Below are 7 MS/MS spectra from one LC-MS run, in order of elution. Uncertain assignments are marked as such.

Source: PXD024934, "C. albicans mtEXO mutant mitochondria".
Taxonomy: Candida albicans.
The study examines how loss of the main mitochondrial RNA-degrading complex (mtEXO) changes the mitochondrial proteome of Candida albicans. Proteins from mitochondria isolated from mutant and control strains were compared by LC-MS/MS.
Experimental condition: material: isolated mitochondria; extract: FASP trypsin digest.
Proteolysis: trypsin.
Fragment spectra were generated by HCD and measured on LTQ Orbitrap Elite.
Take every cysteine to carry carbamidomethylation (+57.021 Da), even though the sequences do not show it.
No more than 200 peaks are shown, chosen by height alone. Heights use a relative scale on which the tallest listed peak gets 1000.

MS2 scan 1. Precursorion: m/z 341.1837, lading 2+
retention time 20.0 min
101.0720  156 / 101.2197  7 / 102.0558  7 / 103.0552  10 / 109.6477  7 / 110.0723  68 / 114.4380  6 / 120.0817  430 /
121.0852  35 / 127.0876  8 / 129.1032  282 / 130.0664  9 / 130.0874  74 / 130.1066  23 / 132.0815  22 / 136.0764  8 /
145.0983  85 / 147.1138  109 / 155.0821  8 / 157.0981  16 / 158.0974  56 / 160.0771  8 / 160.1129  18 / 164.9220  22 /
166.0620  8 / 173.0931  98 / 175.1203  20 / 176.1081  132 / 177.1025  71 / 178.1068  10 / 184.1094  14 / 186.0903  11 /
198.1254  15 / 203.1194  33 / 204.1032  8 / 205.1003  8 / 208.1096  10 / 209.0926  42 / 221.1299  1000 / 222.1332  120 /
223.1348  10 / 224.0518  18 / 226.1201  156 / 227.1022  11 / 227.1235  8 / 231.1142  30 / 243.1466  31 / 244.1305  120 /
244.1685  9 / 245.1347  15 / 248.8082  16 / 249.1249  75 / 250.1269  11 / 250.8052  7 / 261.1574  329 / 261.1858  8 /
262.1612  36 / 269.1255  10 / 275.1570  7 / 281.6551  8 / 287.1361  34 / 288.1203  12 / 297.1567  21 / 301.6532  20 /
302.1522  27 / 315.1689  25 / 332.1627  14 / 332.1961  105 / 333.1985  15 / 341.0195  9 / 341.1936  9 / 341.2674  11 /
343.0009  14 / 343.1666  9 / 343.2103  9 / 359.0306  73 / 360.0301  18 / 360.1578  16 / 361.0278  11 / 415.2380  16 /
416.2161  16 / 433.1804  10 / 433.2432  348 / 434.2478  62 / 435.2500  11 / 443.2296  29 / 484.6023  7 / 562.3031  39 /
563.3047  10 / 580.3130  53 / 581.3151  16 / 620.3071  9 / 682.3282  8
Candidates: no peptide assigned

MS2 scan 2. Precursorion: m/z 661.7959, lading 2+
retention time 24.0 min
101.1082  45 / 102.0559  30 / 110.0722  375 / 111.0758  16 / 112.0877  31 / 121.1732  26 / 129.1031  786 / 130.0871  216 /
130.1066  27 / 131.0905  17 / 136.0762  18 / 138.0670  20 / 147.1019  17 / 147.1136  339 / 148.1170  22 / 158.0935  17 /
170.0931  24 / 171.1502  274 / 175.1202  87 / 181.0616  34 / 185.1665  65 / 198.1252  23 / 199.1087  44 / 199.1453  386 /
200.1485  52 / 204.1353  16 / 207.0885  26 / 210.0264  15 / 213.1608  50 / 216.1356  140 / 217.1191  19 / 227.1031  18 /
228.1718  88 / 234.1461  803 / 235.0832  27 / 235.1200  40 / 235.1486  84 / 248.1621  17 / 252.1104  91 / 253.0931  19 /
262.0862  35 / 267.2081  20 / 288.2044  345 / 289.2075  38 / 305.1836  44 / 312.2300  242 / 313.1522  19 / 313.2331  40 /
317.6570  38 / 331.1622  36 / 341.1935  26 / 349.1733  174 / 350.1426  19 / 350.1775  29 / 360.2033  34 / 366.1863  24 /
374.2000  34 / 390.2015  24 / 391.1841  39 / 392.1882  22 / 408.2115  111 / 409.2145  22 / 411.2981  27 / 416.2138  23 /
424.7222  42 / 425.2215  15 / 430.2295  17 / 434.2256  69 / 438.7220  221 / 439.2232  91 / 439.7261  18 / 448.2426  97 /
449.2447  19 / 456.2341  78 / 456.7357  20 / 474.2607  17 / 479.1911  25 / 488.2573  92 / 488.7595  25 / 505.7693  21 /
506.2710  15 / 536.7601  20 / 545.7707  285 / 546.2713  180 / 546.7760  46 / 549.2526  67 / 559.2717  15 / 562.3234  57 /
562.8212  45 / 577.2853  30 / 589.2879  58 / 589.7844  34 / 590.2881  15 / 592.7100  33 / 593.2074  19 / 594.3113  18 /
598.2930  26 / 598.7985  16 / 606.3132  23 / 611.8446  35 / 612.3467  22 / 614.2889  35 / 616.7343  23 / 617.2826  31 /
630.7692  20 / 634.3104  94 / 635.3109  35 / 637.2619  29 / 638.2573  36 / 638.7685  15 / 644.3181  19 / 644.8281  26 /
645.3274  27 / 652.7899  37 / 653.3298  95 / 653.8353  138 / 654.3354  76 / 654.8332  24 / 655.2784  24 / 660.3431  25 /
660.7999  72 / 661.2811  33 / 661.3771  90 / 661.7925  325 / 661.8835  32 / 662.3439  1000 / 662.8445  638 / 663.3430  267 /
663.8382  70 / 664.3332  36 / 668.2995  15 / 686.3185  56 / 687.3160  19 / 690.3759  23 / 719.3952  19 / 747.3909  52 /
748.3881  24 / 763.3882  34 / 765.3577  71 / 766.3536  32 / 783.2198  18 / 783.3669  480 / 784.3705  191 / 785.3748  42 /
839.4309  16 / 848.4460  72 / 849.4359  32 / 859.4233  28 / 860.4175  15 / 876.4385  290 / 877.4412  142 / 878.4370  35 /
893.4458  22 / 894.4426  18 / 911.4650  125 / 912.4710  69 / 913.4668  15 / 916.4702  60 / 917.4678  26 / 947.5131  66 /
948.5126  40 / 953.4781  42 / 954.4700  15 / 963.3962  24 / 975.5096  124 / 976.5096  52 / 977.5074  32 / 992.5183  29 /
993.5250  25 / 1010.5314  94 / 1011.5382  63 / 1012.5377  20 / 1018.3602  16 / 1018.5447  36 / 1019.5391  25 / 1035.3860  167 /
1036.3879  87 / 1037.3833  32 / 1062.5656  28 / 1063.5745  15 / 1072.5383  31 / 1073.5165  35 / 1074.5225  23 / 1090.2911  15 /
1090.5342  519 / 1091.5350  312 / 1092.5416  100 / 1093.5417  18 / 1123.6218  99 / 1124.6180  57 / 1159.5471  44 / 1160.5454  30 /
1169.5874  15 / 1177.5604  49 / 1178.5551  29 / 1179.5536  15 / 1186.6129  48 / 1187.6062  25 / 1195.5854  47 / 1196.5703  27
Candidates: no confident match
A peptide near this m/z would explain some peaks: HNRPEIEVDSK (2+, m/z 662.34): 147.1136 [y1] | 234.1461 [y2] | 252.1104 [b2] | 349.1733 [y3] | 408.2115 [b3] | 448.2426 [y4] | 577.2853 [y5] | 634.3104 [b5] | 747.3909 [b6] | 1090.5342 [b9] | 1177.5604 [b10] | 1186.6129 [y10]

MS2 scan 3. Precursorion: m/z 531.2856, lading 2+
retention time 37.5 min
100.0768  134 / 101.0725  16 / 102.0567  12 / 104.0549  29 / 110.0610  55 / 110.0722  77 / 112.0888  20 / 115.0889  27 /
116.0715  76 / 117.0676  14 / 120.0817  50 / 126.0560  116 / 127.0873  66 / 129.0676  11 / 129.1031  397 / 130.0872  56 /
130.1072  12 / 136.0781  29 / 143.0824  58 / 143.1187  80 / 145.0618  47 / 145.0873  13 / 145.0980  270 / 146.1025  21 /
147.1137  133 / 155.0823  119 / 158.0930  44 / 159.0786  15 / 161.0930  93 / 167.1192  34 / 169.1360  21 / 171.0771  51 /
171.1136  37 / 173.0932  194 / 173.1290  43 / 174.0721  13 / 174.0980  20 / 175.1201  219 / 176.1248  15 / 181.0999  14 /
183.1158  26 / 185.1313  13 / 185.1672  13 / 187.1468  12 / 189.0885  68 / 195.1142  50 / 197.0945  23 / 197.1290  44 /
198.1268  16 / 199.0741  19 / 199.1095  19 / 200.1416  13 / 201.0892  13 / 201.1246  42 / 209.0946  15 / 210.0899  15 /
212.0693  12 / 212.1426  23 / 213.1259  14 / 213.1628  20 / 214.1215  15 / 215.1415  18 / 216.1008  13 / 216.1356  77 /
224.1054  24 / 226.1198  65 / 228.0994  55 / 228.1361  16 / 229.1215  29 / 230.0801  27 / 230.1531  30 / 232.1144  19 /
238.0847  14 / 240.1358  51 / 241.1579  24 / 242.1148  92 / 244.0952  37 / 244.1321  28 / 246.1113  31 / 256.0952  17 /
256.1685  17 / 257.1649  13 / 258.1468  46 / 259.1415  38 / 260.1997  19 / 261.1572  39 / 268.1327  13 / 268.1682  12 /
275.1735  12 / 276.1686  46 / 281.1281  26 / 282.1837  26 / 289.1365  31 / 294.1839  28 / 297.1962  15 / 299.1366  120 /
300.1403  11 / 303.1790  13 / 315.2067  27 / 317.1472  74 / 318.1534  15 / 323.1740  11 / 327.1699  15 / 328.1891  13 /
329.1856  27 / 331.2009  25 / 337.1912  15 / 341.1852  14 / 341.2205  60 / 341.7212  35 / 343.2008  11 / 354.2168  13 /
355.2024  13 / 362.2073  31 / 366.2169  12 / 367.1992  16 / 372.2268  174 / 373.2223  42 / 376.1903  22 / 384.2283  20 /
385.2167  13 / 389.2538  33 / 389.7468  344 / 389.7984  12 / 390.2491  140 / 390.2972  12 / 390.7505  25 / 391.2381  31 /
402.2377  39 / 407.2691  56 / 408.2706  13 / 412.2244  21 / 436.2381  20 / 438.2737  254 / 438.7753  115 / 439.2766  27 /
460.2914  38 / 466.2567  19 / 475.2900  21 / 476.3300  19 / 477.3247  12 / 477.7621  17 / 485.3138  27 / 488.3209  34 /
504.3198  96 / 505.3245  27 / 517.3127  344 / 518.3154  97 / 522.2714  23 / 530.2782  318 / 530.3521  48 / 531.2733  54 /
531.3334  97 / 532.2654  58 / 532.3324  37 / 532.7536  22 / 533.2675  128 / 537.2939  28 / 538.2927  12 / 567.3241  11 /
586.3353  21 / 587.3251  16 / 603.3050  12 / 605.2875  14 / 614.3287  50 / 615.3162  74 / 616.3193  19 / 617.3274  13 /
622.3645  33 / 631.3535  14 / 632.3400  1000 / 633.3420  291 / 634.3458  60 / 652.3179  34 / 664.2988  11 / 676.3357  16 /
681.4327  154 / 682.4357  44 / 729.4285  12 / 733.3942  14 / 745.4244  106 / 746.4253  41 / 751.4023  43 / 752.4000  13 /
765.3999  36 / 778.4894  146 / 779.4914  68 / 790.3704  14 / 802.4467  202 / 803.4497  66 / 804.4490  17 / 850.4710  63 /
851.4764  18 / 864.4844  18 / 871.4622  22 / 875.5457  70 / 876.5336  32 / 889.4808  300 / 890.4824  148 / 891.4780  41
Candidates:
* KEAESKQNK - 60%
Ion assignments: 101.0725 [immonium Q] | 102.0567 [immonium E] | 129.1031 [y1-H2O] | 130.0872 [y1-NH3] | 130.1072 [y1-H2O isotope] | 147.1137 [y1] | 230.1531 [a2] | 240.1358 [b2-H2O] | 244.1321 [y2-NH3] | 258.1468 [b2] | 261.1572 [y2] | 329.1856 [b3] | 367.1992 [y6^2] | 517.3127 [y4] | 518.3154 [y4 isotope] | 586.3353 [y5-H2O] | 733.3942 [y6]

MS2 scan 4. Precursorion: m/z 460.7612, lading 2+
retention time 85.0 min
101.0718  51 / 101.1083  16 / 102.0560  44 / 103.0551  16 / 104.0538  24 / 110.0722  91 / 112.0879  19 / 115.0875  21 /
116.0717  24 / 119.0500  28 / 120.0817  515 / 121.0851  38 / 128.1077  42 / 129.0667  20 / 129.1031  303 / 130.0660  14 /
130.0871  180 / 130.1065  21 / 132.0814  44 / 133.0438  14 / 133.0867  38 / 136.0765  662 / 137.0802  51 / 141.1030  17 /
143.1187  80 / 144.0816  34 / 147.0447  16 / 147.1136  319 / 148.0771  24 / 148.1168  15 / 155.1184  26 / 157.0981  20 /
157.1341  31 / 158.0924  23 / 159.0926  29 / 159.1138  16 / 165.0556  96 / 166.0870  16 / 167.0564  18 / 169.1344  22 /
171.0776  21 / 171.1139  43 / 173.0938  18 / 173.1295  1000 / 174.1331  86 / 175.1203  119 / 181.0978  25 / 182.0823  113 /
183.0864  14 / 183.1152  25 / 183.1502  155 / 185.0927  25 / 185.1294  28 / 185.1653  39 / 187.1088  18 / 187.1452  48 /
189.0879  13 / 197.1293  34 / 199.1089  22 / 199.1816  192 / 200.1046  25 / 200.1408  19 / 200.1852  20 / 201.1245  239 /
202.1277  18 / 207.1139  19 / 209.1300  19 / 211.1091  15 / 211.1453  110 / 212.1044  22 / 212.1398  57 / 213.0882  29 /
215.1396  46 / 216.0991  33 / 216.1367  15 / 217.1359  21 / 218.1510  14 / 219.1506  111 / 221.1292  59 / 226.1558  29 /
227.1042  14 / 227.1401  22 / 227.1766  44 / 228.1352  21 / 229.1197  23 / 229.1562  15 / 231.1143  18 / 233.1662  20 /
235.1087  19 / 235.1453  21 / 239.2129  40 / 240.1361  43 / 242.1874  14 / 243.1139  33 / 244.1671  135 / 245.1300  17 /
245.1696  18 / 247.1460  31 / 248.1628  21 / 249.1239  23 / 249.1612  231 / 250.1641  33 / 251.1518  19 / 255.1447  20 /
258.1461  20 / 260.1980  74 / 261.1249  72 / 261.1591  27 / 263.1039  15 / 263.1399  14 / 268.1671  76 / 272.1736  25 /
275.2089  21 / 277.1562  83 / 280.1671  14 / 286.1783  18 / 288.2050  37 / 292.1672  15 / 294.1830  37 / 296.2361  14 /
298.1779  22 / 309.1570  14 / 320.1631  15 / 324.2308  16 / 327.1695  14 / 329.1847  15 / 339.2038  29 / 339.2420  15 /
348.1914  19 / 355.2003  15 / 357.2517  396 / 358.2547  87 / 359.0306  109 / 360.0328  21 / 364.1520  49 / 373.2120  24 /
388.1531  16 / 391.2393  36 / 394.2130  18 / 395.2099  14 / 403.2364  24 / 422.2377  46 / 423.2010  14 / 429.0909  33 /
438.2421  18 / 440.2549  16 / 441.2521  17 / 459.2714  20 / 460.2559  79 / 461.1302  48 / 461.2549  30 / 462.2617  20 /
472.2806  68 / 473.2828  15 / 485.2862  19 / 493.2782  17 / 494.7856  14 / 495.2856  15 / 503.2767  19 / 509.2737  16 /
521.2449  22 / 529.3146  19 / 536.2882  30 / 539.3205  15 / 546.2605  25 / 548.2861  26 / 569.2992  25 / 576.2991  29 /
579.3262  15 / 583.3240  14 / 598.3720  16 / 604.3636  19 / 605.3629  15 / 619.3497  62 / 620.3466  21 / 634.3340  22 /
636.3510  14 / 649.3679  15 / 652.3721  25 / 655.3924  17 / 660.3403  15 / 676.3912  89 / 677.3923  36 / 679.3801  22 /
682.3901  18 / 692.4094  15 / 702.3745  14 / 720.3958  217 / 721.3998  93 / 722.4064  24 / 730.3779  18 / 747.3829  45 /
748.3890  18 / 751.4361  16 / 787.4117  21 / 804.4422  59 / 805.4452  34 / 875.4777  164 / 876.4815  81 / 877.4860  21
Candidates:
* SLTFDPLK - 95%
PTMs: none
Cleavages seen: 6 of 7
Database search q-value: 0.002
Stretches of unproven order: S1-L2
Ion assignments: 101.1083 [immonium K] | 120.0817 [immonium F] | 121.0851 [immonium F isotope] | 129.1031 [y1-H2O] | 130.0871 [y1-NH3] | 130.1065 [y1-H2O isotope] | 147.1136 [y1] | 148.1168 [y1 isotope] | 173.1295 [a2] | 174.1331 [a2 isotope] | 183.1152 [b2-H2O] | 201.1245 [b2] | 202.1277 [b2 isotope] | 242.1874 [y2-H2O] | 260.1980 [y2] | 339.2420 [y3-H2O] | 357.2517 [y3] | 358.2547 [y3 isotope] | 364.1520 [int(TFD)] | 472.2806 [y4] | 473.2828 [y4 isotope] | 546.2605 [b5-H2O] | 619.3497 [y5] | 720.3958 [y6] | 721.3998 [y6 isotope] | 722.4064 [y6 2nd isotope]

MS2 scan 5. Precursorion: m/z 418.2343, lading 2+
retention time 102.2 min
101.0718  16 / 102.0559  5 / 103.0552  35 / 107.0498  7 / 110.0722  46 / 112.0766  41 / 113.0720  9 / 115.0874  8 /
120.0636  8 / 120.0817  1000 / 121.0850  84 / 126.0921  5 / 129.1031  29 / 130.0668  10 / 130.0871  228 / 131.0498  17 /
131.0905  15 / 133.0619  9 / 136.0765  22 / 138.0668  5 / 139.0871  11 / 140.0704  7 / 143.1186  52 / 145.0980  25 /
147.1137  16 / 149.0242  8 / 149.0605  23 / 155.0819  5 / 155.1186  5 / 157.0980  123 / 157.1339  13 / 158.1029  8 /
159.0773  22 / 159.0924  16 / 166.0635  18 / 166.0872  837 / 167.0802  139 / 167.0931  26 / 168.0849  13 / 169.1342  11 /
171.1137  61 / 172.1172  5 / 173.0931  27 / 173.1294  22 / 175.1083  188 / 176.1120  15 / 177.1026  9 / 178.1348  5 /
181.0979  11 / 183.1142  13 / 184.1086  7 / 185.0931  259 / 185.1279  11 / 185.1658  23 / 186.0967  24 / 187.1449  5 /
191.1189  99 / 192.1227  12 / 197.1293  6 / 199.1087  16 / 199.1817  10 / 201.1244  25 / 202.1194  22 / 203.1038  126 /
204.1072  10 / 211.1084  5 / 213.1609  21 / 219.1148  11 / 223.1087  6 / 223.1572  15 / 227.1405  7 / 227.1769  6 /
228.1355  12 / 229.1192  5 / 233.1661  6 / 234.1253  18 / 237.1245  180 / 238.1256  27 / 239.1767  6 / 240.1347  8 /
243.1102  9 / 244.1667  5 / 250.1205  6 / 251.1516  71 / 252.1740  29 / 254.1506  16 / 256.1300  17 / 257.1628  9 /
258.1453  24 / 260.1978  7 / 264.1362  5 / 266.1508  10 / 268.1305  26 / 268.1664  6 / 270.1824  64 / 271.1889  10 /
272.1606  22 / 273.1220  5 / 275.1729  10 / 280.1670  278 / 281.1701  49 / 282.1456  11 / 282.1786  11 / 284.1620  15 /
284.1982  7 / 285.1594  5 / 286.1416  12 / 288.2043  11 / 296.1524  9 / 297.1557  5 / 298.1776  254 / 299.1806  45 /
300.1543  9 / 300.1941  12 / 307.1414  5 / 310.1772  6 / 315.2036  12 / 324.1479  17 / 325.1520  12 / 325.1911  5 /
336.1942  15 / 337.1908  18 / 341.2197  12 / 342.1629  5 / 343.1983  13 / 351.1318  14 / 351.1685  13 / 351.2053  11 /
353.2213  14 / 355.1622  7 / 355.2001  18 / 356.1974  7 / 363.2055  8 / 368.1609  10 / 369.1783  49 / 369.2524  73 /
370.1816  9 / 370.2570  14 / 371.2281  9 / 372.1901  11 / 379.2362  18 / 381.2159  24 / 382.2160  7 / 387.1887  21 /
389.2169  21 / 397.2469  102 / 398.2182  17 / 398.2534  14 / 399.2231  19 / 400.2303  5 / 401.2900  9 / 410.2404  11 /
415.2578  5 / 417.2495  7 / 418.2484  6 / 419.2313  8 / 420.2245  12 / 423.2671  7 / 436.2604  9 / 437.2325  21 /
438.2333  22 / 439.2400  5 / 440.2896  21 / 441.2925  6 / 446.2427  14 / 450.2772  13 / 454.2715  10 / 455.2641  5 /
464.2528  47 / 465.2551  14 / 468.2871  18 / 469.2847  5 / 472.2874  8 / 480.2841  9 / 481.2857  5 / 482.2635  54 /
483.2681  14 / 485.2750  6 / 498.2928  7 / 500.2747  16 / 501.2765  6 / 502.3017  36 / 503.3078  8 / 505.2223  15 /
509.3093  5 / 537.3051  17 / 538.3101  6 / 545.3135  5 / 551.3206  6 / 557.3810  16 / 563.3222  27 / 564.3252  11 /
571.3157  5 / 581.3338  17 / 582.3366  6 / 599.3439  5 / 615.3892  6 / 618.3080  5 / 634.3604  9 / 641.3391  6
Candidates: no peptide assigned

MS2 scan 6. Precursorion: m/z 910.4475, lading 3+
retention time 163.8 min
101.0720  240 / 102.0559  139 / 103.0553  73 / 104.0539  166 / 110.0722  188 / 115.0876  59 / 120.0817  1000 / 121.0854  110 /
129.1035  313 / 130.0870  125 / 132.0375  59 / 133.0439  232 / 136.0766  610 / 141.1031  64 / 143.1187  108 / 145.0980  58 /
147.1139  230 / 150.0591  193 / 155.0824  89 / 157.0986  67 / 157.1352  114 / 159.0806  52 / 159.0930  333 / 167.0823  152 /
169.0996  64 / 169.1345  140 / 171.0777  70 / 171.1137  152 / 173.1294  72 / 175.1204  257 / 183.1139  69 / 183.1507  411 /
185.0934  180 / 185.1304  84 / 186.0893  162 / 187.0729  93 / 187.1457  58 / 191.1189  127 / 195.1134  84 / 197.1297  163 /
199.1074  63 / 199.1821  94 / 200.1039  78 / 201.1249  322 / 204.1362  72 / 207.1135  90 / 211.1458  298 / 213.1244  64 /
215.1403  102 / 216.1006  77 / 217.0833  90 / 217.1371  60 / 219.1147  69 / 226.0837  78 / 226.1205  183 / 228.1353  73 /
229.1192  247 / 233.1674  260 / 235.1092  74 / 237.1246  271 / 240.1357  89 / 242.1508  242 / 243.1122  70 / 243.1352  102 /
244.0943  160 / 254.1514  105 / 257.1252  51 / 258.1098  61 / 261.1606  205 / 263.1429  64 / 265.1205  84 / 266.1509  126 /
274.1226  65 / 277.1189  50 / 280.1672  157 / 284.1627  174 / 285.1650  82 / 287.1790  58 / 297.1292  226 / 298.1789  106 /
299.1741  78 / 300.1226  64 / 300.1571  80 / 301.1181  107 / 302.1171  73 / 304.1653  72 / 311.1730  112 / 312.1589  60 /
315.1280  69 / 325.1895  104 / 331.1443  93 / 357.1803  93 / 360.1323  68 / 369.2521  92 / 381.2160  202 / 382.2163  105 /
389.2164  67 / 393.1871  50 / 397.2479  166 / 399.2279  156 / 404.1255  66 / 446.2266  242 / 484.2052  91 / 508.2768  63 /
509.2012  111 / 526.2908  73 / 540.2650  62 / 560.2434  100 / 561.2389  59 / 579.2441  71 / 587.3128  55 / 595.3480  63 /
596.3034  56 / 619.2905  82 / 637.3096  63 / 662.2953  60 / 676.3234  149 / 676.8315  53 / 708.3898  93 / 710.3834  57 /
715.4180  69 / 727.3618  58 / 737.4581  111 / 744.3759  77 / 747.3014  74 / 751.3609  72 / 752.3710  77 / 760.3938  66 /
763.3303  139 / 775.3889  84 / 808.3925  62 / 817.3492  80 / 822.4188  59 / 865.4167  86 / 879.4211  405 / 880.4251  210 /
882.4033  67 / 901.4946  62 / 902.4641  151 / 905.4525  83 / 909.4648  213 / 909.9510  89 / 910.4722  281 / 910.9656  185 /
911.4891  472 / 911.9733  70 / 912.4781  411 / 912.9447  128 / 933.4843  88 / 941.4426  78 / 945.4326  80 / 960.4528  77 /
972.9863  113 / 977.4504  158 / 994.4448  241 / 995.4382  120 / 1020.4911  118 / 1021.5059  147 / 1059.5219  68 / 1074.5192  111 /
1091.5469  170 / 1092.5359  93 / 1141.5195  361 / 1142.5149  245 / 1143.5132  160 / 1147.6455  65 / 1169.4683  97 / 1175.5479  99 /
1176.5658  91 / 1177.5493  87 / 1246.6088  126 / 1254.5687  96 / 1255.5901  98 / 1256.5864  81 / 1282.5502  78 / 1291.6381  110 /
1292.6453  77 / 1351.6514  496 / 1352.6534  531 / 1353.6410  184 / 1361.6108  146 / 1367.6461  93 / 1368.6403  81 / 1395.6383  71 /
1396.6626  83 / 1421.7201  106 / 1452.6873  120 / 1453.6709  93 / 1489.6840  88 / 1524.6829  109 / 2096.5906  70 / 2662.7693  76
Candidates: not identified

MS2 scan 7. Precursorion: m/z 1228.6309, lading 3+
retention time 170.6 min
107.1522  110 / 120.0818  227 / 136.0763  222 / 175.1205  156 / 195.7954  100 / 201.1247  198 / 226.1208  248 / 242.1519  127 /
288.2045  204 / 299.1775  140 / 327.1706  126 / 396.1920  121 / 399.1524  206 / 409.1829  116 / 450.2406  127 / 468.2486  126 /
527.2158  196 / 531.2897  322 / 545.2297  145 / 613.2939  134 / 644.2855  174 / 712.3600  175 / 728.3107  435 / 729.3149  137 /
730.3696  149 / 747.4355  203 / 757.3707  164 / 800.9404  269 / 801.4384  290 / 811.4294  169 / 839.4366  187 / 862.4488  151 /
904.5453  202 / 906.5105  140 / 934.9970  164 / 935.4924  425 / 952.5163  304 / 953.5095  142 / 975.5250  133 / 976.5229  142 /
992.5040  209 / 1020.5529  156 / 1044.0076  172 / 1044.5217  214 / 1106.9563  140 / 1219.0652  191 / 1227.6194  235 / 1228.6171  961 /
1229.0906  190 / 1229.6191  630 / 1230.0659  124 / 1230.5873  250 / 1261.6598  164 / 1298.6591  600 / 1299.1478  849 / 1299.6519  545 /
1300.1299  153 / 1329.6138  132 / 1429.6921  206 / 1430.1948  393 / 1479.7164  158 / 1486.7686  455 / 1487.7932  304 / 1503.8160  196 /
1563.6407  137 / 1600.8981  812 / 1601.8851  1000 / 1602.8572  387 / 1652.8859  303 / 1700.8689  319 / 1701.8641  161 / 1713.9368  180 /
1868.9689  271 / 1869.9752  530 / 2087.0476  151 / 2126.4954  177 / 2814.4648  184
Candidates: none found